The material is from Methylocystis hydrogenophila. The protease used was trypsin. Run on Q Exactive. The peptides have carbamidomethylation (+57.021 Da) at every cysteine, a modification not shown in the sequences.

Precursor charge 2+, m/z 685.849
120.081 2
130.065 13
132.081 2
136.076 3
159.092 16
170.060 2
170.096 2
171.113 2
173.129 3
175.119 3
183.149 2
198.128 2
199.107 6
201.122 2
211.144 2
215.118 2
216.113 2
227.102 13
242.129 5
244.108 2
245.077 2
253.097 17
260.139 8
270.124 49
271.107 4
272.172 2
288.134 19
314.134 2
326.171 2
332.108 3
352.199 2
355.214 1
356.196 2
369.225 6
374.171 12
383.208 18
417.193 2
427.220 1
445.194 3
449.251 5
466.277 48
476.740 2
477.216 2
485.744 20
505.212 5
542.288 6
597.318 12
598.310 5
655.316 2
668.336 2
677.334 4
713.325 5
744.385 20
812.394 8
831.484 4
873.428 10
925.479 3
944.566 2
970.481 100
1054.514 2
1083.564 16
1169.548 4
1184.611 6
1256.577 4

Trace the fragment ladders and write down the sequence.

Neutral precursor mass: 1369.683 Da, from m/z 685.849 at charge 2+.

y ladder as read from the C-terminus, with water plus a proton (19.018) as the base:
y1 175.119: +156.101 = R
y2 272.172: +97.053 = P
y3 369.225: +97.053 = P
y4 466.277: +97.052 = P
y5 597.318: +131.041 = M
y6 744.385: +147.067 = F
y7 873.428: +129.043 = E
y8 970.481: +97.053 = P
y9 1083.564: +113.083 = L/I
y10 1184.611: +101.047 = T
Step from the last y ion to MH+: 186.08 = W

We match the spectrum to WTLPEFMPPPR, calculated mass 1369.685 Da. The mass differences alone cannot distinguish L from I.

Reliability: very high
Annotation: 120.08 imm F, 159.09 imm W, 175.12 y1, 183.15 int. LP-CO, 199.11 int. PE-CO, 211.14 int. LP, 227.10 int. PE, 260.14 a2, 270.12 b2-H2O, 272.17 y2, 288.13 b2, 352.20 y3-NH3, 369.23 y3, 374.17 int. PEF, 383.21 b3-H2O, 449.25 y4-NH3, 466.28 y4, 476.74 y8-H2O++, 485.74 y8++, 505.21 int. PEFM, 542.29 y9++, 597.32 y5, 677.33 p-NH3++, 744.39 y6, 873.43 y7, 970.48 y8, 1083.56 y9, 1184.61 y10
Likely also present: ISDEIVDEFFR (2+, m/z 685.33): 201.12 b2, 445.19 b4, 713.33 y5, 812.39 y6, 925.48 y7, 1054.51 y8, 1169.55 y9, 1256.58 y10